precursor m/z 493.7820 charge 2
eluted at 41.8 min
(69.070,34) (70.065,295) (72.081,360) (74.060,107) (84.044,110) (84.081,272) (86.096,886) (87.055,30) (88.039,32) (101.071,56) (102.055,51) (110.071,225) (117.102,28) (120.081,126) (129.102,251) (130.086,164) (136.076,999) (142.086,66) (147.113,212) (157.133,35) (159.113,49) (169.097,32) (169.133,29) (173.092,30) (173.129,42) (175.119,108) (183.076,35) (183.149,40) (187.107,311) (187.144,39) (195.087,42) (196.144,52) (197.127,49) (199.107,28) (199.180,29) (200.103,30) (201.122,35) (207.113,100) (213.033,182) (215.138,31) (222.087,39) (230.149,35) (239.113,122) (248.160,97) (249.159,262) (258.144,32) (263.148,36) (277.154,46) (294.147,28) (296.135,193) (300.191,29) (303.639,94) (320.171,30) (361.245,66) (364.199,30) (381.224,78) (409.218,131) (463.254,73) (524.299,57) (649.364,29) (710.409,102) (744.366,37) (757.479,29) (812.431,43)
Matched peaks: y1 +K = 147.113, y2 +T = 248.160, y3 +L = 361.245, y5 +K[+58.0055]Y = 710.409, b2 +YL = 277.154, b3 +K[+58.0055] = 463.254, y1-18 = 129.102, y1-17 = 130.086, y2-18 = 230.149, a2 = 249.159, LT-28 internal = 187.144, LT-18 internal = 197.127, LT internal = 215.138, LK[+58.0055] internal = 300.191, T immonium = 74.060, K-17 immonium = 84.081, L/I immonium = 86.096, Y immonium = 136.076
Candidates:
1. YLK[+58.0055]YLTK (0.70)
2. anything else (0.30)

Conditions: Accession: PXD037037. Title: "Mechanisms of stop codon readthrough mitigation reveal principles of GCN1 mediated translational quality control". Species listed for the study: Caenorhabditis elegans and Homo sapiens. Proteolysis: trypsin. Measured on Q Exactive HF (HCD).